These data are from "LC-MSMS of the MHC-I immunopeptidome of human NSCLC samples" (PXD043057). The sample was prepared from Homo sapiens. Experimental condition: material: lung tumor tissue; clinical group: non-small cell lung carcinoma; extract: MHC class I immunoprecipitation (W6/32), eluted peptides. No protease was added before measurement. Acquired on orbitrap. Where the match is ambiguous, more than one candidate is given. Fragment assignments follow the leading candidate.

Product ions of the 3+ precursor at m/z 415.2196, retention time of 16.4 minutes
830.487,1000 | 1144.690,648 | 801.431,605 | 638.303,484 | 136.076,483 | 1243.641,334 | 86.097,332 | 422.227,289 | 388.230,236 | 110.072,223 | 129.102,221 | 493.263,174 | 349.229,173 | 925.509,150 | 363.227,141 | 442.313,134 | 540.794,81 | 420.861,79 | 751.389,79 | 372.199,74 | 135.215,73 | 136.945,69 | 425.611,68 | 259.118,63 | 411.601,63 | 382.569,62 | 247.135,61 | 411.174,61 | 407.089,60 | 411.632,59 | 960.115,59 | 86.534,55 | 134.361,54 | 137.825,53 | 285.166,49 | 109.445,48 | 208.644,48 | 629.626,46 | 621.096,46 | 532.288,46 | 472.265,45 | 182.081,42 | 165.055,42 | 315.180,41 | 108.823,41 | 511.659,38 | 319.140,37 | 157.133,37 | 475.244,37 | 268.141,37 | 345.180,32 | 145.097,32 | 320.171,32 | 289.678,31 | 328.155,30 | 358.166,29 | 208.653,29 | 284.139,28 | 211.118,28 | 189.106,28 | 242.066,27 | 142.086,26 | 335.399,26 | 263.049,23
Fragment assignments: 182.08 y1 +Y; 319.14 y2 +H; 475.24 y3 +R; 638.30 y4 +Y; 751.39 y5 +I; 285.17 b2 +QR; 422.23 b3 +H; 493.26 b4 +A; 247.14 b4^2; 925.51 b7 +IYR; 268.14 b2-17; 1243.64 prec; 86.10 immonium L/I; 110.07 immonium H; 136.08 immonium Y
Best match: QRHAIYRHY
Confidence in the match: 99%
Not ruled out: -
Elemental formula: C56H82N20O13; Monoisotopic mass: 1242.6370 Da; Error: -0.0 ppm; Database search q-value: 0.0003; Protein's organism: Homo sapiens; Neutral mass: 1242.637 Da; Order not shown by the fragments: Q1-R2